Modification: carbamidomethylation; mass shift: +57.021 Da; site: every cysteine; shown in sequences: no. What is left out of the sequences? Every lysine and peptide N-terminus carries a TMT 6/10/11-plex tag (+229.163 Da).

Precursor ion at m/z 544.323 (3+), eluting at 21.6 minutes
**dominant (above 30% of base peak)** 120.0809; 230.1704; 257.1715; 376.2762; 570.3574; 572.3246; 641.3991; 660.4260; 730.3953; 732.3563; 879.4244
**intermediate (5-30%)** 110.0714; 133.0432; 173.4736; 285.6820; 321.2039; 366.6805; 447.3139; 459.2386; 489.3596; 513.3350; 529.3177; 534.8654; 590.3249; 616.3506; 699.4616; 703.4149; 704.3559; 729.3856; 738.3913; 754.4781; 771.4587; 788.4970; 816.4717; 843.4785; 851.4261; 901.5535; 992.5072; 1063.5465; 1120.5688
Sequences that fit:
- DLASNIQGNLK (almost certain, 99%)
Molecular formula: C65[13C]8H125N17[15N]2O22
Bond coverage: 7 of 10
Assignments: 230.1704 -> intact tag; 376.2762 -> y1; 489.3596 -> y2; 529.3177 -> b3; 616.3506 -> b4; 660.4260 -> y4; 730.3953 -> b5; 771.4587 -> y5-NH3; 843.4785 -> b6
Probable co-eluting peptide: NDICFLAGHK, 3+, precursor 544.97. Ions: 459.2386 -> b2; 513.3350 -> y2; 570.3574 -> y3; 572.3246 -> b3; 732.3563 -> b4; 754.4781 -> y5; 879.4244 -> b5; 992.5072 -> b6; 1063.5465 -> b7; 1120.5688 -> b8

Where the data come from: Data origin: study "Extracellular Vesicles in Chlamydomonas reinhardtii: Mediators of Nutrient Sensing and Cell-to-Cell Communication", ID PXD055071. The sample derives from Chlamydomonas reinhardtii. The proteins had been digested by trypsin. MS/MS on Orbitrap Fusion, fragmentation by HCD.